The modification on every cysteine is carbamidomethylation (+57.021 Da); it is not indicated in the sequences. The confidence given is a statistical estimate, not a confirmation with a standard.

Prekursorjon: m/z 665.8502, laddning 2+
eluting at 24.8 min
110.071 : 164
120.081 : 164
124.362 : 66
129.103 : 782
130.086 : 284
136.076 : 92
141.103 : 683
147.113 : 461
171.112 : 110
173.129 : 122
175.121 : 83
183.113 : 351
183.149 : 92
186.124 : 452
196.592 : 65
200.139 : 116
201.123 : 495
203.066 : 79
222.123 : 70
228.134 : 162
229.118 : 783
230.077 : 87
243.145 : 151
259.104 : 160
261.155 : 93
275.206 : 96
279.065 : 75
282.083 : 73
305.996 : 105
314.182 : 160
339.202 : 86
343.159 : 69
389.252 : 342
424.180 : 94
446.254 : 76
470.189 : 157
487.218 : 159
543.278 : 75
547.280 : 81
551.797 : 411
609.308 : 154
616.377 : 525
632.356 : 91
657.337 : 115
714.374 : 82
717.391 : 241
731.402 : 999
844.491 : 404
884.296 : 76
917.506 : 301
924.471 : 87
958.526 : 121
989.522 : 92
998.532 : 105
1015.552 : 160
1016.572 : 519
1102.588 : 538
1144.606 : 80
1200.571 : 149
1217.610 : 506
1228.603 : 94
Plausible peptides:
* IDSGNIDNINKK | 99%
Modifications: none
Precursor mass error: -2.2 ppm
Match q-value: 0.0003
Fragment assignments:
129.103	y1-H2O
130.086	y1-NH3
147.113	y1
200.139	NI-CO internal
201.123	a2
203.066	DS internal
228.134	NI internal
229.118	b2
230.077	DN internal
243.145	NK internal
259.104	SGN internal
275.206	y2
343.159	NID internal
389.252	y3
470.189	b5-NH3
487.218	b5
543.278	y10-NH3^2
551.797	y10^2
609.308	y11^2
616.377	y5
657.337	prec-NH3^2
714.374	y6-NH3
731.402	y6
844.491	y7
958.526	y8
998.532	y9-NH3
1015.552	y9
1102.588	y10
1200.571	y11-NH3
1217.610	y11

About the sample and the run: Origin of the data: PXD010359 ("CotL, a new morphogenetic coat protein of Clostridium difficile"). Sample species: Clostridioides difficile 630. Sample details: strain: 630; material: spores; extract: total spore proteins, urea 8 M. Proteolysis was carried out with trypsin. Fragmentation by HCD; spectra measured on Q Exactive HF.